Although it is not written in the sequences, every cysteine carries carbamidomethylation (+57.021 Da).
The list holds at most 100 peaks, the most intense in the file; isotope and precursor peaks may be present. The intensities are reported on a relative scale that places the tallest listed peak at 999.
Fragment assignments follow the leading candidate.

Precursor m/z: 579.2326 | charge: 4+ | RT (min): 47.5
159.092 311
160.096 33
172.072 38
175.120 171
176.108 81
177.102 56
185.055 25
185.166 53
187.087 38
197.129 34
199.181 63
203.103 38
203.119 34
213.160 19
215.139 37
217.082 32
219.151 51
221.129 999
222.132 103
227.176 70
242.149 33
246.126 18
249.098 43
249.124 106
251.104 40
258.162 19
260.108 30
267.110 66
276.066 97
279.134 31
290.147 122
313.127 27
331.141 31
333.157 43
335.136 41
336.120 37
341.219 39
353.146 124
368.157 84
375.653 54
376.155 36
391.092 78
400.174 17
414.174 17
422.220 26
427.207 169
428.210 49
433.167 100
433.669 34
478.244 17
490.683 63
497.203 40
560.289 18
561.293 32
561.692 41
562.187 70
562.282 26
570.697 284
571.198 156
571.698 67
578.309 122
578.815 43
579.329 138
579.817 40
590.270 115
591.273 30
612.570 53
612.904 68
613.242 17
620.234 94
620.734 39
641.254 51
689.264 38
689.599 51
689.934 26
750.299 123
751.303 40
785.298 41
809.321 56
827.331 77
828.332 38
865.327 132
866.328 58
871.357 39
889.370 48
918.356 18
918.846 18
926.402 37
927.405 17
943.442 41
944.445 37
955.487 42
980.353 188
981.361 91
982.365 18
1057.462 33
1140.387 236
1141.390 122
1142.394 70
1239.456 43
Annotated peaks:
175.120 y1 +R
290.147 y2 +D
427.207 y3 +H
590.270 y4 +Y
750.299 y5 +C
375.653 y5++
865.327 y6 +D
433.167 y6++
980.353 y7 +D
490.683 y7++
1140.387 y8 +C
570.697 y8++
1239.456 y9 +V
620.234 y9++
785.298 y12++ +GSW
918.356 y14++ +HE
612.570 y14+++
689.264 y16+++ +TE
249.124 b2 +TF
889.370 b8
561.692 y8-H2O++
562.187 y8-NH3++
871.357 b8-H2O
221.129 a2
249.098 EH-H2O internal
260.108 VC internal
267.110 EH internal
276.066 CD internal
331.141 GSW internal
368.157 TEH internal
391.092 CDD internal
497.203 TEHE internal
159.092 imm W
160.096 imm W isotope
222.132 a2 isotope
376.155 y5++ isotope
428.210 y3 isotope
433.669 y6++ isotope
571.198 y8++ isotope
571.698 y8++ 2nd isotope
591.273 y4 isotope
612.904 y14+++ isotope
613.242 y14+++ 2nd isotope
620.734 y9++ isotope
689.599 y16+++ isotope
689.934 y16+++ 2nd isotope
751.303 y5 isotope
866.328 y6 isotope
981.361 y7 isotope
982.365 y7 2nd isotope
1141.390 y8 isotope
1142.394 y8 2nd isotope
Candidates:
1) TFTEHEGSWVCDDCYHDR | almost certain, 99%
Modified residues: only the fixed ones; Elemental formula: C97H132N28O35S2; Explained intensity: 72%; Backbone bonds with an ion: 13 of 17; Organism: Nematostella vectensis; Measured neutral mass: 2312.901 Da; Stretches of unproven order: T1-F2, T3-E4, H5-E6, G7-S8

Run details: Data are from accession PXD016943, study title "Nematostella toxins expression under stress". Species of origin: Nematostella vectensis. Protein digestion was performed with trypsin. MS/MS on Q Exactive, fragmentation by HCD.